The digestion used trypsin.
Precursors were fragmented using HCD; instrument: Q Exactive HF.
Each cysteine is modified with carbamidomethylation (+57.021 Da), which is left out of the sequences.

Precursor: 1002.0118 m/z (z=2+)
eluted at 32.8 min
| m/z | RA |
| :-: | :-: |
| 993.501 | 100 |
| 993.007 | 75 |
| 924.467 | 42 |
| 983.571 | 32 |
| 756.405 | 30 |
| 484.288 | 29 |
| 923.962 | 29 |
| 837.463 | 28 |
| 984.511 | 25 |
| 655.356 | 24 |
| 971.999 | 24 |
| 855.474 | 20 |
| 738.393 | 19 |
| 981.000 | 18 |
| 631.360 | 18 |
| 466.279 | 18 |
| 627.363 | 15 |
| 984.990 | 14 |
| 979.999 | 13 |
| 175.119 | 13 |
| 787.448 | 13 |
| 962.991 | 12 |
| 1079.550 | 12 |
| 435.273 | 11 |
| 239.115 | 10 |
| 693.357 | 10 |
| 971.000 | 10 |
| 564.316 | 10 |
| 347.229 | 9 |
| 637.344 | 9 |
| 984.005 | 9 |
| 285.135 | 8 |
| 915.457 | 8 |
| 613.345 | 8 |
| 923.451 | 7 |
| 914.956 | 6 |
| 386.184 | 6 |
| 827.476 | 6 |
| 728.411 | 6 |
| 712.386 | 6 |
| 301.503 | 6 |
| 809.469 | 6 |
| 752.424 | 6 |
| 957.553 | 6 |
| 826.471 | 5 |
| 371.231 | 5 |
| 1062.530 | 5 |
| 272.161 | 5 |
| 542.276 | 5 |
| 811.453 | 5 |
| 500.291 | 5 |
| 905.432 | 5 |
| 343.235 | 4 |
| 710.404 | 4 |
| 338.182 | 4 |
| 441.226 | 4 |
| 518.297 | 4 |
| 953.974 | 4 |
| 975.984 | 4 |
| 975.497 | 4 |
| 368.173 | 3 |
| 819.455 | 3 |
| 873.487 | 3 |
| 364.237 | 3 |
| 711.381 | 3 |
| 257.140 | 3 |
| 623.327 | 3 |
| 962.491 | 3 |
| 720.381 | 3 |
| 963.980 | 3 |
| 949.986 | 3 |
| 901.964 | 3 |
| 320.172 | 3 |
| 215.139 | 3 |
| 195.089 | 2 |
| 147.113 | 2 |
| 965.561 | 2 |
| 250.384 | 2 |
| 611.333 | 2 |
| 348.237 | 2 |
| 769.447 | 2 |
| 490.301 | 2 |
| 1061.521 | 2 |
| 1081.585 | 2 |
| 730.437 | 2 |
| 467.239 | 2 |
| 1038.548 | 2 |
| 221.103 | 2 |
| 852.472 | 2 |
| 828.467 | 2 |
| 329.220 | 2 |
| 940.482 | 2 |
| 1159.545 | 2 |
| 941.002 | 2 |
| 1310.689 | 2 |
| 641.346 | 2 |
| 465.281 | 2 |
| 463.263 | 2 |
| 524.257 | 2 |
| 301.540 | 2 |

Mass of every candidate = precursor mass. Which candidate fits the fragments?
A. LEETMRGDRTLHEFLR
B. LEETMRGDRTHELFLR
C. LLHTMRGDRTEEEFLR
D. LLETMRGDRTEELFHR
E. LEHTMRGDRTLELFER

Option: C; peptide: LLHTMRGDRTEEEFLR.

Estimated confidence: very high
Peak identities:
  175.119 y1
  364.237 b3
  435.273 y3
  465.281 b4
  564.316 y4
  693.357 y5
  752.424 b6
  905.432 y7-18
  914.956 b15^2
  915.457 b15^2 isotope
  923.451 y7
  924.467 b8
  993.007 precursor-18^2
  993.501 precursor-17^2
  1062.530 y8-17
  1079.550 y8